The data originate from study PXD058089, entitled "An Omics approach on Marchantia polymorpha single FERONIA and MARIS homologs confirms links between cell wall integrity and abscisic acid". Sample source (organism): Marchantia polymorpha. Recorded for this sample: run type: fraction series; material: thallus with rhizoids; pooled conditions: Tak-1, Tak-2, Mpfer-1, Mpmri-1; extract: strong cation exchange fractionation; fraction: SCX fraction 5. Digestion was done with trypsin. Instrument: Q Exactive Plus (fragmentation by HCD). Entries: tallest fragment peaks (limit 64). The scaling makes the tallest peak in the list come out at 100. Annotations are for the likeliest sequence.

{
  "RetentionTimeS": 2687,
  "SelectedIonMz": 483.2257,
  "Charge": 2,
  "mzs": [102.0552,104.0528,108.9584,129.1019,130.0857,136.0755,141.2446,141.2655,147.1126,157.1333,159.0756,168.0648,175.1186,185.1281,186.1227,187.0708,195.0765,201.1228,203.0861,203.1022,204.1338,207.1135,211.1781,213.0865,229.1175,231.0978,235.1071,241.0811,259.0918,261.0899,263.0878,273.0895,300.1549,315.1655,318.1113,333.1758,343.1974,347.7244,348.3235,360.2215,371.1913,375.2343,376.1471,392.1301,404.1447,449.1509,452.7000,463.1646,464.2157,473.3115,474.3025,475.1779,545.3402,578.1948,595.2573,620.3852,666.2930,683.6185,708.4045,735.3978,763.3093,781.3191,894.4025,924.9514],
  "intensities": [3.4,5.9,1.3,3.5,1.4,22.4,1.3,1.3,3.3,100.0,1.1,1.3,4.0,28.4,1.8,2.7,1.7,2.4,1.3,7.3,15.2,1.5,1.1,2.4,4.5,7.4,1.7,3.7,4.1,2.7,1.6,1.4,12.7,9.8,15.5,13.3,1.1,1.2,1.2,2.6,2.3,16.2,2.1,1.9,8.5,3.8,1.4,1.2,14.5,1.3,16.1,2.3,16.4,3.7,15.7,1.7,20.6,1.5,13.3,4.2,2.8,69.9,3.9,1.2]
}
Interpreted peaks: y1 at 147.1126, y2 at 204.1338, y3 at 333.1758, y4 at 464.2157, y5 at 595.2573, y6 at 666.2930, y7 at 781.3191, y8 at 894.4025, b2 at 185.1281, b3 at 300.1549, b4 at 371.1913, y1-H2O at 129.1019, y1-NH3 at 130.0857, y2-H2O at 186.1227, y3-H2O at 315.1655, y7-H2O at 763.3093, a2 at 157.1333, a4 at 343.1974, DA-CO internal at 159.0756, DA internal at 187.0708, LD-CO internal at 201.1228, AM internal at 203.0861, LD internal at 229.1175, ME internal at 261.0899, MM internal at 263.0878, DAM internal at 318.1113, MME internal at 392.1301, DAMM internal at 449.1509, AMME internal at 463.1646, E immonium at 102.0552, M immonium at 104.0528
Leading candidate: ALDAMMEGK [0.99]
Calculated monoisotopic mass: 964.4358 Da
Precursor error: +1.1 ppm
Intensity explained: 70%
Cleavages seen: 8 of 8
Protein match: STI1 domain-containing protein (Mp_1g11300, A0AAF6ANZ0)
Position in protein: 142-150
Residues the ladder does not order: none
Probably mixed in: EEYAVSIR, charge 2, m/z 483.75; its peaks: y1 at 175.1186, b2 at 259.0918, y3 at 375.2343, y4 at 474.3025, y5 at 545.3402, y6 at 708.4045